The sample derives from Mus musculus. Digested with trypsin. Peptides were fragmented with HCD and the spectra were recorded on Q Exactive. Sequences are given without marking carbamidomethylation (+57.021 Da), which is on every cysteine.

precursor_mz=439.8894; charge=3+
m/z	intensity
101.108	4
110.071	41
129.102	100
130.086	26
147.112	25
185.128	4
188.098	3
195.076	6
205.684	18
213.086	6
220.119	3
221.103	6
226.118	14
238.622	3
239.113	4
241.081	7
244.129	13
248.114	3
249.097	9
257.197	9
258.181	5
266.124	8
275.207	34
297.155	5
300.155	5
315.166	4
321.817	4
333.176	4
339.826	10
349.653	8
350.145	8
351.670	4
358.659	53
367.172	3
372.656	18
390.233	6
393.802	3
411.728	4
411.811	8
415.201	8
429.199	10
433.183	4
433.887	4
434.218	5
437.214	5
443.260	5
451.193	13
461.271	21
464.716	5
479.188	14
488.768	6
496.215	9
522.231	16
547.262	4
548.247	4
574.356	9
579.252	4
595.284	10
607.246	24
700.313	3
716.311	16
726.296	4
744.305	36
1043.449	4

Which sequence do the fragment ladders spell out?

With m/z 439.8894 and charge 3+, the precursor has a neutral mass of 1316.646 Da.

y series, reading in from the C-terminus, initial value water plus a proton (19.018):
y1 147.112: +128.094 = K
y2 275.207: +128.095 = K
y3 390.233: +115.026 = D
y4 461.271: +71.038 = A
y5 574.356: +113.085 = L/I
Final y -> MH+: 743.30 = residues not identified by this step

b series read N-terminus first; origin at a proton (1.007):
b 241.081: +240.074 = residues not identified by this step
b 479.188: +238.107 = a gap, perhaps H + T
b 607.246: +128.058 = Q
b 744.305: +137.059 = H
b 1043.449: +299.144 = a gap, perhaps L/I + W
From the last b ion to the whole peptide (MH+ - H2O): 256.19 = tentatively K + K

So far the sequence reads [240.074][238.107]QHLADKK, with masses in place of the unread parts. L = Leu or Ile.

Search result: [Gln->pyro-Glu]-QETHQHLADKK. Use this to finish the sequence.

The gap of 240.074 is [Gln->pyro-Glu]-QE, calculated 240.075.
The gap of 238.107 is TH, calculated 238.107.
Its calculated mass is 1316.647 Da, and the precursor gives 1316.646.

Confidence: 0.99
Peak annotations: y(1) (147.112), y(2) (275.207), y(3) (390.233), y(4) (461.271), y(5) (574.356), y(8)^2 (488.768), b(2) (241.081), b(4) (479.188), b(5) (607.246), b(6) (744.305), b(6)^2 (372.656), b(7)^2 (429.199), b(8)^2 (464.716), b(9) (1043.449), b(9)^2 (522.231), y(1)-H2O (129.102), y(1)-NH3 (130.086), y(2)-H2O (257.197), y(2)-NH3 (258.181), y(4)-H2O (443.260), y(7)-NH3^2 (411.728), b(6)-H2O (726.296), a(2) (213.086), a(4) (451.193), a(5) (579.252), a(6) (716.311), p-H2O^3 (433.887), p-NH3^3 (434.218), int(LA) (185.128), int(TH-H2O) (221.103), int(TH) (239.113), int(DK) (244.129), int(HQ) (266.124), int(LAD) (300.155), int(ADK) (315.166), int(THQ) (367.172), int(HLAD) (437.214), int(ETHQ) (496.215), immonium K (101.108), immonium H (110.071)